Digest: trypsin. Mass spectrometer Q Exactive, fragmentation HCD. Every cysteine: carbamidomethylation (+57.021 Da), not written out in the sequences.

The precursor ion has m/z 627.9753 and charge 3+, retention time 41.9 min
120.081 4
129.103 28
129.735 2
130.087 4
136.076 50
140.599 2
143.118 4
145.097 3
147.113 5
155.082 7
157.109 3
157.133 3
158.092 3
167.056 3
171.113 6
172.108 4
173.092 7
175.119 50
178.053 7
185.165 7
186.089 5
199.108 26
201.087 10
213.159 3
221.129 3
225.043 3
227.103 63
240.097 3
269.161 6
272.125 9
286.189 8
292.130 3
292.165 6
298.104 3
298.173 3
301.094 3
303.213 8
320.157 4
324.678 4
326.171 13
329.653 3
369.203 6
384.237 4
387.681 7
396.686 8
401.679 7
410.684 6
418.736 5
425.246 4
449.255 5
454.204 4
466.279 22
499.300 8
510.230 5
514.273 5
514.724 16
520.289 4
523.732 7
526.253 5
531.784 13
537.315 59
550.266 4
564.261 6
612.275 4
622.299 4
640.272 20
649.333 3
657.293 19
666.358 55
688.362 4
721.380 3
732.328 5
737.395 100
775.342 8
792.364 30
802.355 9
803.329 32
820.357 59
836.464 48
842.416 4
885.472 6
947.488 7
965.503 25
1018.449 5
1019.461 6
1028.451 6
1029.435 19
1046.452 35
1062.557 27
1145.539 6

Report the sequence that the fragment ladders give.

The precursor's neutral mass is 1880.904 Da, given m/z 627.9753 and charge 3+.

y ions, from the C-terminus, starting at water plus a proton (19.018):
y1 175.119: +156.101 = R
y2 303.213: +128.094 = K
y3 466.279: +163.066 = Y
y4 537.315: +71.036 = A
y5 666.358: +129.043 = E
y6 737.395: +71.037 = A
y7 836.464: +99.069 = V
y8 965.503: +129.039 = E
y9 1062.557: +97.054 = P
Remainder from the last y ion to MH+: 819.35 = unidentified residues

The b series is read from the N-terminus and starts from a proton (1.007):
b 657.293: +656.286 = unidentified residues
b 820.357: +163.064 = Y
b 1046.452: +226.095 = a mass that would fit E + P

These steps get as far as [gap 656.286]YPEVAEAYKR, leaving the gaps open.

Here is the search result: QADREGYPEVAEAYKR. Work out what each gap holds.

QADREG weighs 656.288, for the gap of 656.286.
Total: 1880.902 Da calculated, 1880.904 Da from the precursor.

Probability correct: 0.99
Interpreted peaks: 136.08 = immonium Y; 143.12 = int VA-CO; 157.11 = y1-H2O; 158.09 = y1-NH3; 171.11 = int VA; 172.11 = a2; 173.09 = int AE-CO; 175.12 = y1; 199.11 = int PE-CO; 201.09 = int AE; 227.10 = int PE; 269.16 = y4^2+; 272.13 = int AEA; 286.19 = y2-NH3; 292.13 = b5-NH3^2+; 292.17 = int YK; 298.10 = b3-NH3; 303.21 = y2; 324.68 = y5-H2O^2+; 326.17 = int PEV; 369.20 = y6^2+; 401.68 = b7-H2O^2+; 410.68 = b7^2+; 418.74 = y7^2+; 449.26 = y3-NH3; 454.20 = b4-NH3; 466.28 = y3; 514.72 = b9-H2O^2+; 520.29 = y4-NH3; 523.73 = b9^2+; 526.25 = int PEVAE; 531.78 = y9^2+; 537.32 = y4; 564.26 = b10-H2O^2+; 622.30 = precursor-NH3^3+; 640.27 = b6-NH3; 649.33 = y5-NH3; 657.29 = b6; 666.36 = y5; 737.40 = y6; 792.36 = a7; 802.36 = b7-H2O; 803.33 = b7-NH3; 820.36 = b7; 836.46 = y7; 947.49 = y8-H2O; 965.50 = y8; 1028.45 = b9-H2O; 1029.44 = b9-NH3; 1046.45 = b9; 1062.56 = y9